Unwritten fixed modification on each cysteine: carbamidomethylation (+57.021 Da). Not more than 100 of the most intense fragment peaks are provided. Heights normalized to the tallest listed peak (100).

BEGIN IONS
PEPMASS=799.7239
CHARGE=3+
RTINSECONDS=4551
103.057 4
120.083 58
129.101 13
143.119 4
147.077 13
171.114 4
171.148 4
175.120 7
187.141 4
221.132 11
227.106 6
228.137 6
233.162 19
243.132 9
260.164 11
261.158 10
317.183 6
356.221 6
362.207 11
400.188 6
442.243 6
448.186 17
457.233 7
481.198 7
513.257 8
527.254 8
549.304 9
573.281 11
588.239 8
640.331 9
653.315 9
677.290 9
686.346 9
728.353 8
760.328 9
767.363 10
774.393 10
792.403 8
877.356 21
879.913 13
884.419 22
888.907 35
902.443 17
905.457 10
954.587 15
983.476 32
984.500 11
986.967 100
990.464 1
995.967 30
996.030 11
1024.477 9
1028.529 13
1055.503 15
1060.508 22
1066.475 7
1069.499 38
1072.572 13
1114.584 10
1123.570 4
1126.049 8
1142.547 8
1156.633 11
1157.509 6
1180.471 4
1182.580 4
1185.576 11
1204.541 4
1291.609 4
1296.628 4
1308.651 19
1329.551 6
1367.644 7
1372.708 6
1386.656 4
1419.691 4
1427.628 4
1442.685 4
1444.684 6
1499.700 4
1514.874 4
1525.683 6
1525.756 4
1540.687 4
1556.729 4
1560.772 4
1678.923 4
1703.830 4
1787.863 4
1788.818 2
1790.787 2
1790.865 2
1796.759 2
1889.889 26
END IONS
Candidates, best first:
#1 GKM(+15.99)DGTAAELVDERDTALTFLGA	99%
Calculated monoisotopic mass: 2396.1530 Da
Bond coverage: 11 of 22
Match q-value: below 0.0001
Residues whose order the peaks leave open: G1-D4, G5-A7, A8-E9, E13-A17, G22-A23
Ions assigned: 147.08 [y2] | 260.16 [y3] | 1308.65 [y12] | 448.19 [b4] | 677.29 [b7] | 877.36 [b9] | 990.46 [b10] | 1204.54 [b12] | 888.91 [b17 2+] | 1889.89 [b18] | 995.97 [b19 2+] | 1069.50 [b20 2+] | 1126.05 [b21 2+] | 1291.61 [y12-NH3] | 1703.83 [y16-NH3] | 1024.48 [y20-NH3 2+] | 588.24 [b6-H2O] | 879.91 [b17-H2O 2+] | 986.97 [b19-H2O 2+] | 1060.51 [b20-H2O 2+] | 143.12 [internal-LG-CO] | 171.11 [internal-LG] | 243.13 [internal-EL] | 261.16 [internal-FL] | 362.21 [internal-LTF] | 457.23 [internal-ELVD] | 120.08 [imm(F)]

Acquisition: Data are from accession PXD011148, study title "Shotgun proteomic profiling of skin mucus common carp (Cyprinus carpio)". Species sampled: Cyprinus carpio. Experimental condition: material: skin mucus; treatment: non-exposed control; group: non-exposed control. Digestion was done with trypsin. The mass spectrometer used for acquisition was TripleTOF 5600.